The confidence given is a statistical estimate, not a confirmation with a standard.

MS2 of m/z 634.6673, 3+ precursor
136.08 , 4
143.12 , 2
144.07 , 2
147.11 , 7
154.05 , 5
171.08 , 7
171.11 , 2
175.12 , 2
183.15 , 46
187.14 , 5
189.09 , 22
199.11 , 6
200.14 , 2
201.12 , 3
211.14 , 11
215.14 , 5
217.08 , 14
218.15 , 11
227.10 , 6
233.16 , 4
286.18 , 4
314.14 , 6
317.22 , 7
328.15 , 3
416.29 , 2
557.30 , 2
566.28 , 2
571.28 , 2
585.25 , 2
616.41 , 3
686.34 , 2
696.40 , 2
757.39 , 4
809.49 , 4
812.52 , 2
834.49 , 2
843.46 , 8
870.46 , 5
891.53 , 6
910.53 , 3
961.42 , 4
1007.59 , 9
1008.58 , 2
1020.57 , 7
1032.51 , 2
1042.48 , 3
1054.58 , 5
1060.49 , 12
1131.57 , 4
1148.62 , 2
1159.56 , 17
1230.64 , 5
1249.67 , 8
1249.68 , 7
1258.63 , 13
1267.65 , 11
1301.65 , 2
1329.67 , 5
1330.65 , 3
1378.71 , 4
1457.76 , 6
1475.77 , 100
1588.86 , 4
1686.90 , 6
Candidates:
1) SEPIPETQEGPVTVVVAK with a sodium ion in place of a proton (+21.982 Da) (unlocalised) - very likely
Precursor neutral mass: 1900.980 Da
Assigned peaks: 147.11 (y1); 218.15 (y2); 317.22 (y3); 416.29 (y4); 812.52 (y8); 1020.57 (y10); 1148.62 (y11); 1249.68 (y12); 1378.71 (y13); 1475.77 (y14); 1588.86 (y15); 843.46 (y16^2+); 217.08 (b2); 314.14 (b3); 200.14 (y2-H2O); 201.12 (y2-NH3); 1457.76 (y14-H2O); 189.09 (a2); 143.12 (internal VA-CO); 171.11 (internal VA); 183.15 (internal PI-CO); 199.11 (internal EP-CO); 211.14 (internal PI); 227.10 (internal EP); 328.15 (internal PET)

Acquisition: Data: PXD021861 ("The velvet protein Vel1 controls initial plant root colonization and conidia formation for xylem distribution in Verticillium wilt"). Source species: Verticillium dahliae JR2. The sample: strain: JR2; material: mycelium; medium: potato dextrose medium; time: 72 h growth; extract: GFP-Trap affinity pull-down. Proteins were digested with trypsin. The instrument was Q Exactive HF. Fragment m/z values are singly charged equivalents where a charge could be assigned, and as recorded otherwise.